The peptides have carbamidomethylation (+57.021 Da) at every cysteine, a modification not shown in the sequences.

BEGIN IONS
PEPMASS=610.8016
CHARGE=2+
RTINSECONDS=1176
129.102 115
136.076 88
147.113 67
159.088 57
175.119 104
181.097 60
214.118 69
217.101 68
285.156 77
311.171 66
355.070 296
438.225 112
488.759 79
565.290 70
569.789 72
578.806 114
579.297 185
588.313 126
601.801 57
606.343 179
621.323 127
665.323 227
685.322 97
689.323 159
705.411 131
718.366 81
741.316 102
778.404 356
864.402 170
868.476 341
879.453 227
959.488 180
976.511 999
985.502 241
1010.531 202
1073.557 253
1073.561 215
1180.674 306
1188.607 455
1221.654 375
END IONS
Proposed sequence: M[Oxidation]PPTIEFNQK (confidence 99%)
Modifications: oxidation on M1; Monoisotopic mass: 1219.5907 Da; Error: -1.7 ppm; Matched intensity: 41%; Backbone bonds with an ion: 7 of 9; Measured neutral mass: 1219.589 Da; Stretches of unproven order: F7-Q9
Fragment annotation: 147.113 (y1 +K) | 665.323 (y5) | 778.404 (y6 +I) | 879.453 (y7 +T) | 976.511 (y8 +P) | 488.759 (y8++) | 1073.561 (y9 +P) | 685.322 (b6) | 129.102 (y1-H2O) | 959.488 (y8-NH3) | 181.097 (b2-CH4SO) | 621.323 (b6-CH4SO) | 217.101 (a2) | 578.806 (precursor-CH4SO++) | 601.801 (precursor-H2O++)

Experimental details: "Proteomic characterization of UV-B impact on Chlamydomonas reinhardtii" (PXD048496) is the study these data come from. In terms of species, the sample is from Chlamydomonas reinhardtii. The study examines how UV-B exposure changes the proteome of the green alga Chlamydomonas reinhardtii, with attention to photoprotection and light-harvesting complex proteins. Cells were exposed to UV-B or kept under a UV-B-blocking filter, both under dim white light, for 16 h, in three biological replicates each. Experimental condition: material: cells, membrane-enriched pellet; treatment: control (UV-B blocked); time: 16 h; medium: High Salt Medium. The digesting enzyme was trypsin. Instrument of acquisition: Q Exactive HF.